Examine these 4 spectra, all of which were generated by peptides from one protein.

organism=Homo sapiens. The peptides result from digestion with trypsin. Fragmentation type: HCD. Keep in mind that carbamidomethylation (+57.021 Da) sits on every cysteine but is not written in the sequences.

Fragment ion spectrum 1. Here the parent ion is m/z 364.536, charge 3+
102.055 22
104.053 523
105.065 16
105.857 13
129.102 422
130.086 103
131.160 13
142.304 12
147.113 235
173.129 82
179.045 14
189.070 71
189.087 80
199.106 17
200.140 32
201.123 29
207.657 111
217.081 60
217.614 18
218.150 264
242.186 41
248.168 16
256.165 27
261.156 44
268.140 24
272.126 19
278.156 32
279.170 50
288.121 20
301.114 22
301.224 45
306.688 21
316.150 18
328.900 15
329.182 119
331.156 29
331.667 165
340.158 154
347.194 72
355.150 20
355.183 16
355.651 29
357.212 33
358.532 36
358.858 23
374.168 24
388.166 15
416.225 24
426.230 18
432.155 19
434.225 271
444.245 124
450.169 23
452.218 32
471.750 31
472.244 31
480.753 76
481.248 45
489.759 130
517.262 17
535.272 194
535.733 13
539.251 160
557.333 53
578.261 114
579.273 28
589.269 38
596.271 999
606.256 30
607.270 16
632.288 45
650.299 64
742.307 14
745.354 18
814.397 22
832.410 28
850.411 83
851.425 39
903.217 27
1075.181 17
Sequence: IKSIDTSEAK, very high
Fragment matches:
102.055: imm. E
129.102: y1-H2O
130.086: y1-NH3
147.113: y1
200.140: y2-H2O
201.123: y2-NH3
217.614: y4^2
218.150: y2
242.186: b2
268.140: y5^2
279.170: b5^2
288.121: int(SEA)
301.224: a3
316.150: int(SID)
329.182: y3-H2O
347.194: y3
358.532: p-H2O^3
358.858: p-NH3^3
434.225: y4
444.245: int(KSID)
480.753: y9-H2O^2
481.248: y9-NH3^2
489.759: y9^2
517.262: y5-H2O
535.272: y5
557.333: b5
632.288: y6-H2O
650.299: y6
832.410: y8-H2O
850.411: y8

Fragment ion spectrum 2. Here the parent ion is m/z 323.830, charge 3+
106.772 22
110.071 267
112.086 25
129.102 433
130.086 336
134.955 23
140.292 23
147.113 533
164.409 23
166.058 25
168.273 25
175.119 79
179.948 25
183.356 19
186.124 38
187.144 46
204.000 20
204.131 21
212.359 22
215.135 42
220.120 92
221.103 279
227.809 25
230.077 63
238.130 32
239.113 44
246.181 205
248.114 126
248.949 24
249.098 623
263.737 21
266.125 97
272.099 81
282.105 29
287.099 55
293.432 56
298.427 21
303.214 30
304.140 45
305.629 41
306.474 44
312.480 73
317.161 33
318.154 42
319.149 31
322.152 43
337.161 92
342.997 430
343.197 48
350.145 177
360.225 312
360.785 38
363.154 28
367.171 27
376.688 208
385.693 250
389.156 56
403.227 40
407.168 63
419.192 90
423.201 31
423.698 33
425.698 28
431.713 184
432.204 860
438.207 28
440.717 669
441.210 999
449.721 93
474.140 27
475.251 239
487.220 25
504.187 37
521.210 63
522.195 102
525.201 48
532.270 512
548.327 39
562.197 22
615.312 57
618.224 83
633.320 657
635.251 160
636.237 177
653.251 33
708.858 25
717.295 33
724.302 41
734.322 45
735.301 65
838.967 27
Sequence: AQHTGN(deam)NVK, very high
Fragment matches:
110.071: imm. H
129.102: y1-H2O
130.086: y1-NH3
147.113: y1
230.077: int(N(deam)N)
238.130: y4^2
239.113: b5-H2O^2
246.181: y2
266.125: int(QH)
287.099: int(GN(deam)N)
305.629: b6^2
317.161: y6^2
318.154: p-NH3^3
319.149: b3-H2O
337.161: b3
343.197: y3-NH3
360.225: y3
367.171: int(QHT)
376.688: y7-H2O^2
385.693: y7^2
438.207: b4
440.717: y8-H2O^2
441.210: y8-NH3^2
449.721: y8^2
475.251: y4
532.270: y5
615.312: y6-H2O
633.320: y6
724.302: b7

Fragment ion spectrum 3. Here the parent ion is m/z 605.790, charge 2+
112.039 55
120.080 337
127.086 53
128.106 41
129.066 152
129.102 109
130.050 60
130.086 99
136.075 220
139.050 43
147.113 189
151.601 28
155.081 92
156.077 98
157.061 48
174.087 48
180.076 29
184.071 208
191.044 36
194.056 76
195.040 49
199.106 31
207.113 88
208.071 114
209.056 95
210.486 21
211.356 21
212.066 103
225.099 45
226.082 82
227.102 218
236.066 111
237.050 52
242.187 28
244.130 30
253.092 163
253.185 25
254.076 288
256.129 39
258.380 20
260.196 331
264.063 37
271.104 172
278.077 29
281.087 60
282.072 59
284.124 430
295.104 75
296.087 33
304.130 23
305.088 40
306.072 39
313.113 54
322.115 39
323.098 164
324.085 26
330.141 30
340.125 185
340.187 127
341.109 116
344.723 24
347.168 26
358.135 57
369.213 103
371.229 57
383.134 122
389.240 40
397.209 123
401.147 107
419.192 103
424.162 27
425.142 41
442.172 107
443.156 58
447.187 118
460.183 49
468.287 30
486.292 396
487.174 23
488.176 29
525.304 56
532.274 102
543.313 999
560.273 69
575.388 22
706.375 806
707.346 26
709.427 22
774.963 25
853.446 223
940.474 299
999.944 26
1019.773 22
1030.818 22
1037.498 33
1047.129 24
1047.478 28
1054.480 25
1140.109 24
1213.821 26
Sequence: (ac)-NNSFYGPELK, very high
Fragment matches:
120.080: imm. F
127.086: int(GP-CO)
129.066: a1
129.102: y1-H2O
130.086: y1-NH3
136.075: imm. Y
147.113: y1
155.081: int(GP)
157.061: b1
199.106: int(PE-CO)
227.102: int(PE)
242.187: y2-H2O
253.092: b2-H2O
254.076: b2-NH3
260.196: y2
271.104: b2
284.124: int(GPE)
330.141: a3
340.125: b3-H2O
340.187: int(PEL)
341.109: b3-NH3
358.135: b3
371.229: y3-H2O
389.240: y3
397.209: int(GPEL)
447.187: int(YGPE)
468.287: y4-H2O
486.292: y4
488.176: b4-NH3
525.304: y5-H2O
543.313: y5
706.375: y6
853.446: y7
940.474: y8
1037.498: y9-NH3

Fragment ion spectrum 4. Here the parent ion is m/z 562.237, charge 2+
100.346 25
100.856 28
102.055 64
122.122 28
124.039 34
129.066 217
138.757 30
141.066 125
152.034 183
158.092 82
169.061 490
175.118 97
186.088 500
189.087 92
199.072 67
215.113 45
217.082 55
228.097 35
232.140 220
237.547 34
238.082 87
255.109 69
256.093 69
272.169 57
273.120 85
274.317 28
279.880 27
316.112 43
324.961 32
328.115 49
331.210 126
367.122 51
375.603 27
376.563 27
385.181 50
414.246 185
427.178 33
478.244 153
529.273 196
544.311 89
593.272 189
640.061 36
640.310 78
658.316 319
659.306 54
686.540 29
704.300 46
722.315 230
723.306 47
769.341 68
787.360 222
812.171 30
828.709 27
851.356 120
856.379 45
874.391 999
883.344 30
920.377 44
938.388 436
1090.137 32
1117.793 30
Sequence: GQSEEDM(ox)VGR, very high
Fragment matches:
102.055: imm. E
158.092: a2
169.061: b2-NH3
175.118: y1
186.088: b2
189.087: int(SE-CO)
199.072: int(SE-H2O)
215.113: y2-NH3
217.082: int(SE)
232.140: y2
255.109: b3-H2O
256.093: b3-NH3
273.120: b3
331.210: y3
414.246: y4-CH4SO
478.244: y4
529.273: y5-CH4SO
593.272: y5
658.316: y6-CH4SO
704.300: y6-H2O
722.315: y6
787.360: y7-CH4SO
851.356: y7
874.391: y8-CH4SO
920.377: y8-H2O
938.388: y8

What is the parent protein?
Xanthine dehydrogenase/oxidase (XDH, P47989).

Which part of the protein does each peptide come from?
GQSEEDMVGR (567-576), IKSIDTSEAK (618-627), NNSFYGPELK (705-714), AQHTGNNVK (1284-1292).

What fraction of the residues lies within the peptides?
Coverage: 39 of 1333 residues, 3%.